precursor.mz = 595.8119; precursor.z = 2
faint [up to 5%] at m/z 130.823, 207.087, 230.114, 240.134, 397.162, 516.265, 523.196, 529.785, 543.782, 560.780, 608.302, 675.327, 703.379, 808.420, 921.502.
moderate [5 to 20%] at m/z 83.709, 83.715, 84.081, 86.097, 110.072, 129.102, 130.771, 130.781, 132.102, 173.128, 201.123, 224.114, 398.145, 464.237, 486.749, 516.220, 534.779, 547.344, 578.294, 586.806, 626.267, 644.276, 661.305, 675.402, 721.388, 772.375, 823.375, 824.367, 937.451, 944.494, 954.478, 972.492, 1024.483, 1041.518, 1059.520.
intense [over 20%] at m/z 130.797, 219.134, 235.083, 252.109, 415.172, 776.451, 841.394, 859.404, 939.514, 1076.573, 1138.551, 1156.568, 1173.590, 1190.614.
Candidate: NHYTQKSLSL
Conf.: 99%
Not ruled out: none
Molecular formula: C52H83N15O17
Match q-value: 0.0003
Peak labels:
132.102 → y1
219.134 → y2
547.344 → y5
675.402 → y6
776.451 → y7
939.514 → y8
1076.573 → y9
252.109 → b2
415.172 → b3
516.220 → b4
644.276 → b5
772.375 → b6
859.404 → b7
972.492 → b8
486.749 → b8 2+
1059.520 → b9
201.123 → y2-H2O
921.502 → y8-H2O
529.785 → y9-H2O 2+
235.083 → b2-NH3
397.162 → b3-H2O
398.145 → b3-NH3
626.267 → b5-H2O
841.394 → b7-H2O
954.478 → b8-H2O
1041.518 → b9-H2O
224.114 → a2
944.494 → a8
586.806 → precursor-H2O 2+
1190.614 → precursor
230.114 → TQ internal
84.081 → imm(K-NH3)
86.097 → imm(L/I)
110.072 → imm(H)

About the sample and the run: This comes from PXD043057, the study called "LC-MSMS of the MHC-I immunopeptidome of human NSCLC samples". Organism: Homo sapiens. The peptides were not produced by a protease digestion step. The peptides were measured on orbitrap.